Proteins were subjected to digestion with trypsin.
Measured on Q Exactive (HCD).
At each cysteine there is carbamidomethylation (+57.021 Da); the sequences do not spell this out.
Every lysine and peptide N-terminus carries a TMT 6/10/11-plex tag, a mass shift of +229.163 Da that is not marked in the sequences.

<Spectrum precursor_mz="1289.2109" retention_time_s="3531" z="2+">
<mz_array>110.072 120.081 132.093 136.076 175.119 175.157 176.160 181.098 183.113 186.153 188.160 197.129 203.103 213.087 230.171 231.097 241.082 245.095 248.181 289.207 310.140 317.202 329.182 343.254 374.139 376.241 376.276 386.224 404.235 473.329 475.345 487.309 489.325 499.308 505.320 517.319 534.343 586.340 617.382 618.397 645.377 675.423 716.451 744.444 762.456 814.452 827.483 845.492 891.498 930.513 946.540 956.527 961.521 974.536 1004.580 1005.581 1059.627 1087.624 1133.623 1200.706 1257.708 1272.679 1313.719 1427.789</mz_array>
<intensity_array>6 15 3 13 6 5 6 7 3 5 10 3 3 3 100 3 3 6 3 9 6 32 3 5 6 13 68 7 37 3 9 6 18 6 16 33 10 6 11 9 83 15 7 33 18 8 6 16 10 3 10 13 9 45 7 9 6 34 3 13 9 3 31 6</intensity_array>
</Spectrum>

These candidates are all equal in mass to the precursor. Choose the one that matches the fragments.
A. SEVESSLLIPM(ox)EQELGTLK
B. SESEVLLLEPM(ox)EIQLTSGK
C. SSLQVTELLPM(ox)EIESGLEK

The peptide is SSLQVTELLPM(ox)EIESGLEK (C).

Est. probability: 0.99
What each peak is: 230.171: cleaved tag | 645.377: b4 | 376.276: y1 | 974.536: b7 | 404.235: b2 | 1087.624: b8 | 517.319: b3 | 744.444: b5 | 317.202: b1 | 1313.719: y10-CH4SO | 489.325: a3 | 762.456: y5 | 845.492: b6 | 505.320: y2 | 675.423: y4 | 956.527: b7-H2O | 376.241: a2 | 1200.706: b9 | 617.382: a4 | 946.540: a7 | 891.498: y6 | 618.397: y3 | 289.207: a1 | 1004.580: y7 | 716.451: a5 | 386.224: b2-H2O | 827.483: b6-H2O | 245.095: internal-PM(ox) | 374.139: internal-PM(ox)E | 1059.627: a8 | 499.308: b3-H2O | 487.309: y2-H2O | 203.103: internal-TE-CO | 213.087: internal-TE-H2O | 231.097: internal-TE | 329.182: internal-SLQ | 1133.623: y8